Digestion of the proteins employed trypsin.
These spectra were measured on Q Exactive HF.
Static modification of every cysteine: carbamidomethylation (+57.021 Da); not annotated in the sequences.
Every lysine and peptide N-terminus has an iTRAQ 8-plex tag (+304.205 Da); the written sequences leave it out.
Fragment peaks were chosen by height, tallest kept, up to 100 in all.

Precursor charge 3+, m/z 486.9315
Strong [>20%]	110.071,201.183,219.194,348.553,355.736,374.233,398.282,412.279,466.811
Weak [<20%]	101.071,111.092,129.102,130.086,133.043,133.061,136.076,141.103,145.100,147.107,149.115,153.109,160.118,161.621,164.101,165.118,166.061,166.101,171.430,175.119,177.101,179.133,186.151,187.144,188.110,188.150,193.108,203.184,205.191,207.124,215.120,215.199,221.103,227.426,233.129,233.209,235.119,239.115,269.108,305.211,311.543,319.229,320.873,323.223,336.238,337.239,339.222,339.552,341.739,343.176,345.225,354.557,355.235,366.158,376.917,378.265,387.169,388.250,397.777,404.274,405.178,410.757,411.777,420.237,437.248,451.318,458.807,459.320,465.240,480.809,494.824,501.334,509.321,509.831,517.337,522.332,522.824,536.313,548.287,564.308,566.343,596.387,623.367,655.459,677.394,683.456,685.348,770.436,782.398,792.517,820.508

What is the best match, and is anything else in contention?
CVLPHMIER
Est. probability: 0.95

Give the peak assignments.
* 110.07 = H immonium
* 465.24 = b1
* 175.12 = y1
* 305.21 = intact tag
* 782.40 = y6
* 564.31 = b2
* 548.29 = y4
* 685.35 = y5
* 343.18 = y5^2
* 133.04 = C(cam) immonium
* 677.39 = b3
* 536.31 = a2
* 437.25 = a1

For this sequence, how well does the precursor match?
The computed m/z is 486.9336; the error is therefore -4.3 ppm.

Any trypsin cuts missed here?
No missed sites.

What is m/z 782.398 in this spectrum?
The ion y6 gives the peak at m/z 782.398; it corresponds to the last 6 residues (PHMIER), charge 1+.